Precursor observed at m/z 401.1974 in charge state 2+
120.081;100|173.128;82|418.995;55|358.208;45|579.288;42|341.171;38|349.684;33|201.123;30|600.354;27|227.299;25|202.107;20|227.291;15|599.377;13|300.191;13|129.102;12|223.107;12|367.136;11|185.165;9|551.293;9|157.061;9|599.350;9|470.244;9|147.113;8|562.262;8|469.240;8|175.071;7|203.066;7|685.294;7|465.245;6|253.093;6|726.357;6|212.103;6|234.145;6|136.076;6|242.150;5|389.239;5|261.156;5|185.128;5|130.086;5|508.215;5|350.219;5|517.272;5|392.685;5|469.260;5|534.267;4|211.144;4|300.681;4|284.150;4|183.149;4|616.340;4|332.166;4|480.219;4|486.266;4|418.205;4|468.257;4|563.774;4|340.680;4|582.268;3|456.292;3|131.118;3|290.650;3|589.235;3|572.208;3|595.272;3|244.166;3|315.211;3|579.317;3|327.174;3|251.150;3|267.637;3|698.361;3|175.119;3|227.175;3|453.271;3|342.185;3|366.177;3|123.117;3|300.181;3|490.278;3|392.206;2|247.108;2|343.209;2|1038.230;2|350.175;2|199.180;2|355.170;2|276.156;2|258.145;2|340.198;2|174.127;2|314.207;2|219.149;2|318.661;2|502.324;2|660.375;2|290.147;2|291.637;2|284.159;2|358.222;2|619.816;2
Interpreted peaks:
imm. F: 120.08
a2: 185.17
y2: 223.11
b5 2+: 290.15
b3: 350.22
b6-NH3 2+: 355.17
internal IHD: 366.18
internal HDN: 367.14
precursor-NH3 2+: 392.69
b4: 465.25
internal IHDN: 480.22
a5: 551.29
b5-NH3: 562.26
y5-NH3: 572.21
b5: 579.29
y5: 589.24
y6-NH3: 685.29
a6: 698.36
b6: 726.36
Hits:
1. VIHDNFG: 60%
2. something unlisted: 40%
Precursor neutral mass: 800.380 Da

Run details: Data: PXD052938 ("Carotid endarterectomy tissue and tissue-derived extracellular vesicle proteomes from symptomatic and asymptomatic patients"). Biological source: Homo sapiens. Carotid endarterectomy specimens from symptomatic and asymptomatic patients were dissected into the maximally diseased plaque zone and adjacent marginal zones. Extracellular vesicles were isolated from each region and profiled by label-free proteomics alongside a subset of intact tissues. The aim is to see how the plaque vesicle proteome differs by symptom status and tissue region. The sample was digested using trypsin. The fragmentation method was HCD, and the measurements were made on Orbitrap Exploris 480.